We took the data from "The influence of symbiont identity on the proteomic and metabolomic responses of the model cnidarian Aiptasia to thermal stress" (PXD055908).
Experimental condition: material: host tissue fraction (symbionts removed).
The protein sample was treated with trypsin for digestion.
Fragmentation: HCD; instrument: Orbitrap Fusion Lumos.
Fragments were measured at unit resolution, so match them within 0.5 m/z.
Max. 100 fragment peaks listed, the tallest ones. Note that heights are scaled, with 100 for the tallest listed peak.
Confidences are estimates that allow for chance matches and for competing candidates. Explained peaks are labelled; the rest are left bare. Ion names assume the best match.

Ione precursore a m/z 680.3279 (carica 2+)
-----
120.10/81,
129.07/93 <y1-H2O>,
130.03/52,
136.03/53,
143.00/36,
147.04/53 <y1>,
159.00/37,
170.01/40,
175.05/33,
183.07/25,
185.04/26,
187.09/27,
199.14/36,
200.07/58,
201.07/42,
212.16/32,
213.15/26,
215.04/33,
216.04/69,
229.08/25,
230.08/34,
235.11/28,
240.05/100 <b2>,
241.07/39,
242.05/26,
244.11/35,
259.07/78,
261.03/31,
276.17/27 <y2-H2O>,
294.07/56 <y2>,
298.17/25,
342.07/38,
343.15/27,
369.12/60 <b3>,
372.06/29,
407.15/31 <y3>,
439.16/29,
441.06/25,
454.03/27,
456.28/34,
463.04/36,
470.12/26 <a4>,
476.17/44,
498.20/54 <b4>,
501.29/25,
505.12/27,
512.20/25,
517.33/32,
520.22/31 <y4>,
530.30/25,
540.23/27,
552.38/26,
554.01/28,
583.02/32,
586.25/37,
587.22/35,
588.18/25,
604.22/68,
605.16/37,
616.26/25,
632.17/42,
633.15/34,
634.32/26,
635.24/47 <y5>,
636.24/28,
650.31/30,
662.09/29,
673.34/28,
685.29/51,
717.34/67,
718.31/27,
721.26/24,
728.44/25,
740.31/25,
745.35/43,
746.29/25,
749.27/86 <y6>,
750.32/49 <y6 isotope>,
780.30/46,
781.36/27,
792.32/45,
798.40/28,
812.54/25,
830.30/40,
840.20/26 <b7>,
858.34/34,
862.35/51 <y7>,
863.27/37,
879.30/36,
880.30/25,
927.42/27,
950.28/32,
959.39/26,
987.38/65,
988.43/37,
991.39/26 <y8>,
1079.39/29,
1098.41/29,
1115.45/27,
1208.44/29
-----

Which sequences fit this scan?
1. [Gln->pyro-Glu]-QQEEINDLLM[Oxidation]K (confident)

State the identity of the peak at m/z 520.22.
The m/z 520.22 peak is y4, meaning the last 4 residues (LLMK), charge 1+.

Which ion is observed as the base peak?
The annotation at m/z 240.05 is b2, which stands for the first 2 residues (QQ), charge 1+.

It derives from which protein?
Uncharacterized protein (A0A913XCH2), residues 2635 to 2645 (shared; other genes: 1).